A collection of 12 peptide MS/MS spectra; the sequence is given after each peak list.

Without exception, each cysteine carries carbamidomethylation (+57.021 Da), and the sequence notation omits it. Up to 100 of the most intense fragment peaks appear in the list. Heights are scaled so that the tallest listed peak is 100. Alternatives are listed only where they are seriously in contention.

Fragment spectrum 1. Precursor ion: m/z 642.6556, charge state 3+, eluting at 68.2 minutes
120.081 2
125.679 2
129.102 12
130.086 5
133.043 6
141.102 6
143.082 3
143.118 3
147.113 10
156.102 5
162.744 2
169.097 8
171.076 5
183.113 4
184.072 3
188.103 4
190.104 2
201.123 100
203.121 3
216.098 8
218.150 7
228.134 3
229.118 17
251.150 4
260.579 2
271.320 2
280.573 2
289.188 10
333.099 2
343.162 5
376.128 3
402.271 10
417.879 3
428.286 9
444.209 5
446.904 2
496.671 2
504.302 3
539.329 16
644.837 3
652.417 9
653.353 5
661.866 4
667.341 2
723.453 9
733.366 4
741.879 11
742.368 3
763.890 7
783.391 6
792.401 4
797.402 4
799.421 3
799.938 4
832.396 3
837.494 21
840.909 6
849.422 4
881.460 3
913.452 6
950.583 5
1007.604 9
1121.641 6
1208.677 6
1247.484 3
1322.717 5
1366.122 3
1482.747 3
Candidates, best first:
1. DINTCNSNGLNALHLAAK | 99%
Ions assigned:
129.102	y1-H2O
130.086	y1-NH3
133.043	imm(C(cam))
143.082	int. AA
147.113	y1
188.103	int. NT-CO
201.123	a2
216.098	int. NT
218.150	y2
228.134	int. IN
229.118	b2
251.150	int. LH
289.188	y3
343.162	b3
376.128	int. NTC
402.271	y4
444.209	b4
504.302	y10 2+
539.329	y5
652.417	y6
653.353	y13-NH3 2+
661.866	y13 2+
723.453	y7
733.366	y14-NH3 2+
741.879	y14 2+
783.391	y15-H2O 2+
792.401	y15 2+
837.494	y8
840.909	y16-NH3 2+
849.422	y16 2+
950.583	y9
1007.604	y10
1121.641	y11
1208.677	y12
1322.717	y13
1482.747	y14

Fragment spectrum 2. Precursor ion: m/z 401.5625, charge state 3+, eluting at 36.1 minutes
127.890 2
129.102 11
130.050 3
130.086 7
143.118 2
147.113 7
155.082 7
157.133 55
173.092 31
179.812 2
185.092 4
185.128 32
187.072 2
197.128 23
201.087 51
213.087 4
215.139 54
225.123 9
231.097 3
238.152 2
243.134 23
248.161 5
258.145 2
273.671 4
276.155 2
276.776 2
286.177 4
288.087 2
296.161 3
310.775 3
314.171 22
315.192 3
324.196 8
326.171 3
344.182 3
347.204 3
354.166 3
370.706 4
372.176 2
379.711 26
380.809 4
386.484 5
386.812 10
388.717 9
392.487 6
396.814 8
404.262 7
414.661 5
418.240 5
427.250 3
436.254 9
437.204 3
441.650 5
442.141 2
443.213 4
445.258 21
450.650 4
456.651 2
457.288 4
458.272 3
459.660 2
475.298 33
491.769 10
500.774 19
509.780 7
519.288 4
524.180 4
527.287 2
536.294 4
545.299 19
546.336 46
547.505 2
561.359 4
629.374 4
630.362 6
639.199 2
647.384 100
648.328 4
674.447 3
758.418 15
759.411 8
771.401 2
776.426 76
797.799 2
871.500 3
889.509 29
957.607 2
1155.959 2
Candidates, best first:
1. LAELETAARTK | 99%
Ions assigned:
129.102	y1-H2O
130.086	y1-NH3
147.113	y1
155.082	int. TA-H2O
157.133	a2
173.092	int. TA
185.128	b2
201.087	int. AE
213.087	int. ET-H2O
215.139	int. EL-CO
225.123	int. EL-H2O
231.097	int. ET
238.152	y4 2+
243.134	int. EL
248.161	y2
273.671	y5 2+
286.177	a3
296.161	b3-H2O
314.171	b3
315.192	y6-H2O 2+
324.196	y6 2+
326.171	int. LET-H2O
344.182	int. LET
354.166	int. ELE-H2O
372.176	int. ELE
379.711	y7-H2O 2+
388.717	y7 2+
404.262	y3
427.250	b4
436.254	y8-H2O 2+
443.213	int. AELE
445.258	y8 2+
457.288	y4-H2O
458.272	y4-NH3
475.298	y4
500.774	y9-H2O 2+
509.780	y9 2+
536.294	y10-H2O 2+
545.299	y10 2+
546.336	y5
629.374	y6-H2O
630.362	y6-NH3
647.384	y6
758.418	y7-H2O
776.426	y7
871.500	y8-H2O
889.509	y8

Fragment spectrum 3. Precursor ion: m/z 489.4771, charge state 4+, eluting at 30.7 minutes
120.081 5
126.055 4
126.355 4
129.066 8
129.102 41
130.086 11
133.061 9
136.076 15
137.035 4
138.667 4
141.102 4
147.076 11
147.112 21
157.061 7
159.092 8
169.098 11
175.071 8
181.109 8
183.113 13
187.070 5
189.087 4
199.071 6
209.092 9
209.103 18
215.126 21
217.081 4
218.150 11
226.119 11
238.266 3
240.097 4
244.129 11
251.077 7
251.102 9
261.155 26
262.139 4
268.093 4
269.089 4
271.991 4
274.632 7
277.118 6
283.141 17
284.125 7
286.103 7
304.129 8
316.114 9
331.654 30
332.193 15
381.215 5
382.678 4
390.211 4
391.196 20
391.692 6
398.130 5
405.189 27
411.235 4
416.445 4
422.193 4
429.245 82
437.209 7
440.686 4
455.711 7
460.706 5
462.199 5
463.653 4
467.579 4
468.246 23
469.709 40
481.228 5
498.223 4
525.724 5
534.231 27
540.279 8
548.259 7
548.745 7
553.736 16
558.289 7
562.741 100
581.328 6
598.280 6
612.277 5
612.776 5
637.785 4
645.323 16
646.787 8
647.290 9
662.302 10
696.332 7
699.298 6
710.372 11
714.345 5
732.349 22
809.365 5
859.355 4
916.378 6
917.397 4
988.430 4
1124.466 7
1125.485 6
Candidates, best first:
1. HATTHNFEEGVSSEPANK | 99%
Ions assigned:
120.081	imm(F)
129.102	y1-H2O
130.086	y1-NH3
141.102	int. PA-CO
147.076	int. SS-CO
147.112	y1
157.061	int. SS-H2O
169.098	int. PA
175.071	int. SS
181.109	a2
187.070	int. EG
189.087	int. SE-CO
199.071	int. SE-H2O
209.103	b2
215.126	y4 2+
217.081	int. SE
244.129	y2-NH3
261.155	y2
274.632	b5 2+
277.118	int. FE
283.141	int. PAN
316.114	int. EEG
331.654	b6 2+
332.193	y3
405.189	b7 2+
411.235	y4-H2O
429.245	y4
460.706	b8-H2O 2+
469.709	b8 2+
525.724	b9-NH3 2+
534.231	b9 2+
540.279	y5-H2O
548.259	b5
553.736	b10-H2O 2+
558.289	y5
562.741	b10 2+
612.277	b11 2+
612.776	b11 2+ isotope
645.323	y6
646.787	b12-H2O 2+
647.290	b12-H2O 2+ isotope
662.302	b6
699.298	b13 2+
714.345	y7-H2O
732.349	y7
809.365	b7
1124.466	b10

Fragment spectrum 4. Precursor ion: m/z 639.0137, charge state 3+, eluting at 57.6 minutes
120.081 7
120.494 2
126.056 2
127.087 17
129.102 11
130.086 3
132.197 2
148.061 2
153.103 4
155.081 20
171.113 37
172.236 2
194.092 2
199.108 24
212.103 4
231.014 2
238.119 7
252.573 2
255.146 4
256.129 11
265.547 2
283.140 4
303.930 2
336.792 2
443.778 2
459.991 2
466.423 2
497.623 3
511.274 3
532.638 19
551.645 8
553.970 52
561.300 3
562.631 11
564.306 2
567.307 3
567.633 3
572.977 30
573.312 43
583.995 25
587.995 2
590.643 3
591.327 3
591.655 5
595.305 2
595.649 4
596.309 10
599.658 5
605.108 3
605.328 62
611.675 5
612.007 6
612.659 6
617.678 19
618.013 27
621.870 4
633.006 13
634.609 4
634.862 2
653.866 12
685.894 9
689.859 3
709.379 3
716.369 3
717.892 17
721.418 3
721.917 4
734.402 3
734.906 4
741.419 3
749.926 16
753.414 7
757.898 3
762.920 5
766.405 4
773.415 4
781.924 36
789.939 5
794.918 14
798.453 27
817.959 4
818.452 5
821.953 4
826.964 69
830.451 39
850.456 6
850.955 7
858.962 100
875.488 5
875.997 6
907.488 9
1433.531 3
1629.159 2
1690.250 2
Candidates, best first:
1. TPGPGAQSALRALARSSM[Oxidation]K | 90%
Ions assigned:
129.102	y1-H2O
130.086	y1-NH3
171.113	a2
199.108	b2
212.103	int. GPG
238.119	b3-H2O
256.129	b3
283.140	int. GPGA
553.970	y16 3+
572.977	y17 3+
573.312	y17 3+ isotope
605.328	y18 3+
617.678	parent-CH4SO 3+
618.013	parent-CH4SO 3+ isotope
621.870	y12-CH4SO 2+
633.006	parent-H2O 3+
653.866	y12 2+
685.894	y13-CH4SO 2+
709.379	y13-NH3 2+
717.892	y13 2+
721.418	y14-CH4SO 2+
721.917	y14-CH4SO 2+ isotope
749.926	y15-CH4SO 2+
753.414	y14 2+
773.415	y15-NH3 2+
781.924	y15 2+
798.453	y16-CH4SO 2+
826.964	y17-CH4SO 2+
830.451	y16 2+
850.456	y17-NH3 2+
850.955	y17-NH3 2+ isotope
858.962	y17 2+
875.488	y18-CH4SO 2+
875.997	y18-CH4SO 2+ isotope
907.488	y18 2+

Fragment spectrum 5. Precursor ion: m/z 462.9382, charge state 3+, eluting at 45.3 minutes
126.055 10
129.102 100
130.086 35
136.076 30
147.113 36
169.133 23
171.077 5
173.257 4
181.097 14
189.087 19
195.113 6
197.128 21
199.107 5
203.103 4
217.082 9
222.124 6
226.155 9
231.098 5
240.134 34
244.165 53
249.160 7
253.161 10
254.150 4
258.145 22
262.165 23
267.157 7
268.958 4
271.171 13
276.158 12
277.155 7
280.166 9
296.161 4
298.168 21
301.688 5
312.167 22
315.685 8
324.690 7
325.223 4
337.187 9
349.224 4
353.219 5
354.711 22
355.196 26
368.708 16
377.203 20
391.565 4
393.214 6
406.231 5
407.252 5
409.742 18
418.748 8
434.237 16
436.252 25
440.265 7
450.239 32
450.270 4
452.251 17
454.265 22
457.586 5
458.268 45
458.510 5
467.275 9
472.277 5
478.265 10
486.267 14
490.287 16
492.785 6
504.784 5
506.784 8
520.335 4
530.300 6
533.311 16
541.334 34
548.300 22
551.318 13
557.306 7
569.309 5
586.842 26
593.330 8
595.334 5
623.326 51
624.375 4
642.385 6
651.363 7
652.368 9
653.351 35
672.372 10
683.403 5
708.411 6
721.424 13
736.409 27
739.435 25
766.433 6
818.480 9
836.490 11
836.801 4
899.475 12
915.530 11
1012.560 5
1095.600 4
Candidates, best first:
1. EKPVPPPTPTVPK | 99%
Ions assigned:
129.102	y1-H2O
130.086	y1-NH3
147.113	y1
226.155	y2-H2O
240.134	b2-H2O
244.165	y2
258.145	b2
262.165	y5-H2O 2+
267.157	b5-H2O 2+
271.171	y5 2+
296.161	int. PPT
315.685	b6-H2O 2+
324.690	b6 2+
325.223	y3-H2O
337.187	b3-H2O
355.196	b3
393.214	int. PPPT
409.742	y8-H2O 2+
418.748	y8 2+
436.252	b4-H2O
454.265	b4
458.268	y9-H2O 2+
467.275	y9 2+
533.311	b5-H2O
541.334	y5
551.318	b5
593.330	int. PPTPTV
624.375	y6-H2O
642.385	y6
721.424	y7-H2O
739.435	y7
818.480	y8-H2O
836.490	y8
915.530	y9-H2O

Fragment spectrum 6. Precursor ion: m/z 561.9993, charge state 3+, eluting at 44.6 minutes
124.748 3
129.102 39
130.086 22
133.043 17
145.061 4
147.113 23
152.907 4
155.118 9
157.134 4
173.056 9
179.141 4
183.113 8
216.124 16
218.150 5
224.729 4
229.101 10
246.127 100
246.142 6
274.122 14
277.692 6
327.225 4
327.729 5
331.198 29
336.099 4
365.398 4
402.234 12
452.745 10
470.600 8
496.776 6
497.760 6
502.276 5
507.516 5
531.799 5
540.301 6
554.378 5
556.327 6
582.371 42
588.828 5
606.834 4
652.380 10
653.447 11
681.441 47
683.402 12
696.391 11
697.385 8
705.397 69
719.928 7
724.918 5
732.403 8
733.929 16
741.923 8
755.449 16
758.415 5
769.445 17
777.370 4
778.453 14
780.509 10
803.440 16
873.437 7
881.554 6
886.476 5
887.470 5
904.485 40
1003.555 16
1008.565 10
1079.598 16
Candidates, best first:
1. ALRAGLVVTAQRETAK | 99%
Ions assigned:
129.102	y1-H2O
130.086	y1-NH3
147.113	y1
157.134	a2
218.150	y2
452.745	y8 2+
502.276	y9 2+
554.378	a6
556.327	parent-NH3 3+
582.371	b6
653.447	a7
681.441	b7
683.402	b13 2+
724.918	b14-H2O 2+
732.403	y6
733.929	b14 2+
741.923	y14-NH3 2+
769.445	b15 2+
780.509	b8
803.440	y7
881.554	b9
886.476	y8-H2O
904.485	y8
1003.555	y9

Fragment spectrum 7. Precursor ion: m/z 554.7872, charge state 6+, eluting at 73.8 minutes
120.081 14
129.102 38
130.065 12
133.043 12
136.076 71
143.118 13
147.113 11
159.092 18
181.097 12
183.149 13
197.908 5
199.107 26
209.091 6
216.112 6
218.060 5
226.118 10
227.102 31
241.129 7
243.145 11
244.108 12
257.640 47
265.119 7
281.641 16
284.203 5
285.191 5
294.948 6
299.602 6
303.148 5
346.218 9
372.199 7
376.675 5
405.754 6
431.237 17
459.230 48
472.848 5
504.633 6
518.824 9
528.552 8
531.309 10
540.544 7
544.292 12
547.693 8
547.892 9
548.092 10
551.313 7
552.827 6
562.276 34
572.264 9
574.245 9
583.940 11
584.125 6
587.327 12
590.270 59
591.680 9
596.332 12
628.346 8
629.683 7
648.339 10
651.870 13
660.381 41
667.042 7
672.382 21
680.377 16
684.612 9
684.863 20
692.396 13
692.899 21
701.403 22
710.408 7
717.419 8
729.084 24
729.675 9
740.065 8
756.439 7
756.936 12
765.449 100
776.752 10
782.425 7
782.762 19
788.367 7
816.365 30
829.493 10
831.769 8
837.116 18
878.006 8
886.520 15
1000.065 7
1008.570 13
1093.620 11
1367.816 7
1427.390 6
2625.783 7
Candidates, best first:
1. TRNSMPEYCGLGWNKPLPGELRRVHIDK | 90%
Ions assigned:
129.102	y1-H2O
133.043	imm(C(cam))
136.076	imm(Y)
147.113	y1
159.092	imm(W)
199.107	int. PE-CO
209.091	int. PE-H2O
216.112	int. GW-CO
218.060	int. CG
227.102	int. PE
241.129	b2-NH3
243.145	int. NK
244.108	int. GW
346.218	y8 3+
372.199	b3
431.237	a4
459.230	b4
518.824	y8 2+
562.276	a5
572.264	b5-H2O
590.270	b5
651.870	y11-NH3 2+
660.381	y11 2+
672.382	y17 3+
729.084	y19 3+
756.439	y13-H2O 2+
756.936	y13-NH3 2+
765.449	y13 2+
782.425	y20 3+
782.762	y20 3+ isotope
788.367	a7
816.365	b7
829.493	y14 2+
878.006	y15-NH3 2+
886.520	y15 2+

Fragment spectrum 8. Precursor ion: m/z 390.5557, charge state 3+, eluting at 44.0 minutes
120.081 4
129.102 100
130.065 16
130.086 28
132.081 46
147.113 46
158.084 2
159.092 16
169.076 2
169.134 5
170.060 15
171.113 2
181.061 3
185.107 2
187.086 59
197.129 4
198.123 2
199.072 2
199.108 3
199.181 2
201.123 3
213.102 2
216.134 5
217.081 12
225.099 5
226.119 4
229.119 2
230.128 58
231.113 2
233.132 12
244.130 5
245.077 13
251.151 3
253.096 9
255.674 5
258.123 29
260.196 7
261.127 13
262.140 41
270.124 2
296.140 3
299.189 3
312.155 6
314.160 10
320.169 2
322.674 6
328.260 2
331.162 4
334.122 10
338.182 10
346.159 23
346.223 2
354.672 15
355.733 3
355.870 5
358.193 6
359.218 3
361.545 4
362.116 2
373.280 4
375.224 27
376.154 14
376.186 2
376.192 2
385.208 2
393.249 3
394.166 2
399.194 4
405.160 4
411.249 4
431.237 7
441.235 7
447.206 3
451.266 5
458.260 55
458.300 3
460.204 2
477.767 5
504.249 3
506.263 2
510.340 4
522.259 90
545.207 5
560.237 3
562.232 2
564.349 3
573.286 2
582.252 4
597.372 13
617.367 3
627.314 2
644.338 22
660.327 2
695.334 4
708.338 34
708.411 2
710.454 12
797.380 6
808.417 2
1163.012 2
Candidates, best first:
1. SKDELSHILK | 99%
Ions assigned:
129.102	y1-H2O
130.086	y1-NH3
147.113	y1
198.123	b2-H2O
199.108	b2-NH3
216.134	b2
255.674	y4 2+
260.196	y2
299.189	y5 2+
331.162	b3
355.733	y6 2+
361.545	y9 3+
373.280	y3
399.194	b7 2+
411.249	y7-H2O 2+
460.204	b4
477.767	y8 2+
510.340	y4
573.286	b5
597.372	y5
710.454	y6
797.380	b7

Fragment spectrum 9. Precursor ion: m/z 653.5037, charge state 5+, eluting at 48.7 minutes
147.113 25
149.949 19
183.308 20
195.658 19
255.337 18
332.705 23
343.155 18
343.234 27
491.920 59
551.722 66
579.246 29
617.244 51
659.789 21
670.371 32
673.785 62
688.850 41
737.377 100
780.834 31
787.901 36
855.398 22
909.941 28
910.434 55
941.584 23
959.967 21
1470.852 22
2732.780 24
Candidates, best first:
1. DRDKDEGGGGDMLVDETPPHNSRDPETPVK | 90%
Ions assigned:
147.113	y1
343.234	y3
491.920	y13 3+
551.722	b11 2+
617.244	b12 2+
673.785	b13 2+
688.850	y12 2+
737.377	y13 2+
780.834	b15 2+
787.901	y14 2+
909.941	y16 2+

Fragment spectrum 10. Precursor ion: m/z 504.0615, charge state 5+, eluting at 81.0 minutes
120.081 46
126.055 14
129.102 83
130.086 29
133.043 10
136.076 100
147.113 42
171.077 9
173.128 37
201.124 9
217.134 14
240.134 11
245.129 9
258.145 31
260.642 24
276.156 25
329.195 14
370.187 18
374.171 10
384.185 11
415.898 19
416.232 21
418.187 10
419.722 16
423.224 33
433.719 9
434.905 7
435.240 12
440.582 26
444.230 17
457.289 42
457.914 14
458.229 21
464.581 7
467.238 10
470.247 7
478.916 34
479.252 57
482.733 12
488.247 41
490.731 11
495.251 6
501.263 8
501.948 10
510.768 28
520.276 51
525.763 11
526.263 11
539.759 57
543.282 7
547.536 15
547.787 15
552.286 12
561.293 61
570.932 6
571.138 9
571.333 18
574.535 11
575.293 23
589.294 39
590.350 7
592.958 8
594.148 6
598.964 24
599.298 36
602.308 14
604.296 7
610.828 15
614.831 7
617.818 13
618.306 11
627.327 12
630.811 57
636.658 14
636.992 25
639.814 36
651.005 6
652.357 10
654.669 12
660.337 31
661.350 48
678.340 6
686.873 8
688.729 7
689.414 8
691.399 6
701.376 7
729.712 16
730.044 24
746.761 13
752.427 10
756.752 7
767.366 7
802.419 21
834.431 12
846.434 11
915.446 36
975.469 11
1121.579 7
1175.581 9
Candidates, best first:
1. ESIFYRHYVTVTCRLAPFEK | 99%
Ions assigned:
120.081	imm(F)
129.102	y1-H2O
130.086	y1-NH3
133.043	imm(C(cam))
136.076	imm(Y)
147.113	y1
258.145	y2-H2O
260.642	y4 2+
276.156	y2
374.171	int. PFE
418.187	int. TCR
423.224	y3
458.229	b7-H2O 2+
467.238	b7 2+
501.263	int. CRLA
510.768	y8 2+
520.276	y4
539.759	b8-H2O 2+
552.286	y9-H2O 2+
561.293	y9 2+
589.294	b9-H2O 2+
602.308	y10-NH3 2+
604.296	int. FYRH
610.828	y10 2+
639.814	b10-H2O 2+
661.350	y11 2+
729.712	y17 3+
730.044	y17 3+ isotope
915.446	b7-H2O
1121.579	y9

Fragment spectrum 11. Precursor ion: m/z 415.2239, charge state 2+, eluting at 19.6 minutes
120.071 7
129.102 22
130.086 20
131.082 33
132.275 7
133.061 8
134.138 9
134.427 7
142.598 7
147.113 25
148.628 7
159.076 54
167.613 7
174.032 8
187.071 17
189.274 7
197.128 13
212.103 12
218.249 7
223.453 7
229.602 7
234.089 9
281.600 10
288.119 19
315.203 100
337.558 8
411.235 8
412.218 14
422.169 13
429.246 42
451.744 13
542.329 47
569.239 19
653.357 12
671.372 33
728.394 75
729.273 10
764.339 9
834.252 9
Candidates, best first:
1. TGEINPAK | 99%
Ions assigned:
129.102	y1-H2O
130.086	y1-NH3
131.082	a2
147.113	y1
159.076	b2
187.071	int. GE
212.103	int. NP
288.119	b3
315.203	y3
411.235	y4-H2O
412.218	y4-NH3
429.246	y4
542.329	y5
653.357	y6-H2O
671.372	y6
728.394	y7

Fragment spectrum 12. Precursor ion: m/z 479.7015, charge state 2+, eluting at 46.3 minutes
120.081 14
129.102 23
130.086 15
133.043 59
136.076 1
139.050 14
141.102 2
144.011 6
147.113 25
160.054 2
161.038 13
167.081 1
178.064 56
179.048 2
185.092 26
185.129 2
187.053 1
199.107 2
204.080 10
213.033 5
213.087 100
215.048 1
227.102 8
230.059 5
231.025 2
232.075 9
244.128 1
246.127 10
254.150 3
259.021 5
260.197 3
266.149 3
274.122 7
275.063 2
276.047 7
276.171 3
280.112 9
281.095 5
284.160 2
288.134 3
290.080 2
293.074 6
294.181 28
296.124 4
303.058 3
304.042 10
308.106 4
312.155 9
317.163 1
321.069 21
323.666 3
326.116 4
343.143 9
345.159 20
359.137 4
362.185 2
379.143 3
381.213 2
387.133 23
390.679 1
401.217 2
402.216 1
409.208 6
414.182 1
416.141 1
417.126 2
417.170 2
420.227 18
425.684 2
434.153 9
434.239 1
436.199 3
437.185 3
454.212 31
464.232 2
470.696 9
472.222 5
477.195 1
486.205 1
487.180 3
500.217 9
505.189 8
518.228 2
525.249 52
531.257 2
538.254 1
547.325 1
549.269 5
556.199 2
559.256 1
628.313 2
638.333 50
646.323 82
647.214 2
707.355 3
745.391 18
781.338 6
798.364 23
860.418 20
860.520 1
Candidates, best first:
1. CCLACFK | 99%
Ions assigned:
120.081	imm(F)
129.102	y1-H2O
130.086	y1-NH3
133.043	a1
147.113	y1
276.171	y2-H2O
293.074	a2
294.181	y2
303.058	b2-H2O
321.069	b2
345.159	int. CLA
379.143	int. ACF
416.141	b3-H2O
434.153	b3
436.199	y3-H2O
437.185	y3-NH3
454.212	y3
470.696	parent-H2O 2+
477.195	a4
487.180	b4-H2O
505.189	b4
525.249	y4
638.333	y5
647.214	b5-H2O
781.338	y6-NH3
798.364	y6

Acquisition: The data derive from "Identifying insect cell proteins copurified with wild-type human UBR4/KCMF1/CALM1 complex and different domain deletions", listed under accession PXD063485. The sample analysed here came from Trichoplusia ni. Sample conditions: strain: High Five cells; material: purified recombinant human UBR4/KCMF1/CALM1 complex with copurified insect proteins; extract: HisTrap affinity and size-exclusion purification. Proteins were subjected to digestion with trypsin. Note that the data were acquired on Orbitrap Exploris 480 with HCD fragmentation.